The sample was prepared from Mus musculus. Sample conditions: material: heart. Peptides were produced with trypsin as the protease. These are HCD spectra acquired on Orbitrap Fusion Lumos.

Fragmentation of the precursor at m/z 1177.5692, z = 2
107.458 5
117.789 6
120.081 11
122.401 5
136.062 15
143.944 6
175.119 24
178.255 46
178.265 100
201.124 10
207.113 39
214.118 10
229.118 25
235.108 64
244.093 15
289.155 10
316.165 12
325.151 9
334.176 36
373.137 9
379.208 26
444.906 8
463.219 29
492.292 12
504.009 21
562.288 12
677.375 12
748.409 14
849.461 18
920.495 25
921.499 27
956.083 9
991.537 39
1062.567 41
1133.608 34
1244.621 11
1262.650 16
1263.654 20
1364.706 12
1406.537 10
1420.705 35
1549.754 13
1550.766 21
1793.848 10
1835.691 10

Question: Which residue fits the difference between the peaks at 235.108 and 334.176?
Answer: The spacing comes out at 99.068. That corresponds to valine (V), residue mass 99.068.

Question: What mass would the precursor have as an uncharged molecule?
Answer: 2353.124 Da, i.e. (m/z − 1.00728) × 2.

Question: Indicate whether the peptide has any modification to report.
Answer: Nope.

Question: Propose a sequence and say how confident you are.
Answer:
1. SFVEVNEEGTEAAAATAANIGFR (prob. 0.99)

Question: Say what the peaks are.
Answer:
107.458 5 ?
117.789 6 ?
120.081 11 immonium F
122.401 5 ?
136.062 15 ?
143.944 6 ?
175.119 24 y1
178.255 46 ?
178.265 100 ?
201.124 10 internal-VE-CO
207.113 39 a2
214.118 10 internal-VN
229.118 25 internal-VE
235.108 64 b2
244.093 15 internal-NE
289.155 10 ?
316.165 12 b3-H2O
325.151 9 ?
334.176 36 b3
373.137 9 internal-NEE
379.208 26 y3
444.906 8 ?
463.219 29 b4
492.292 12 y4
504.009 21 ?
562.288 12 b5
677.375 12 y6
748.409 14 y7
849.461 18 y8
920.495 25 y9
921.499 27 y9 iso1
956.083 9 ?
991.537 39 y10
1062.567 41 y11
1133.608 34 y12
1244.621 11 ?
1262.650 16 y13
1263.654 20 y13 iso1
1364.706 12 ?
1406.537 10 ?
1420.705 35 ?
1549.754 13 y16
1550.766 21 y16 iso1
1793.848 10 ?
1835.691 10 ?

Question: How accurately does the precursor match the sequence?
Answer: We calculate m/z 1177.5666, so the error is +2.2 ppm.

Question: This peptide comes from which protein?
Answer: NK13 (Serpinb6b, O08804), residues 322 to 344.

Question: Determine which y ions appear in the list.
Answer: y1, y3, y4, y6, y7, y8, y9, y10, y11, y12, y13 and y16.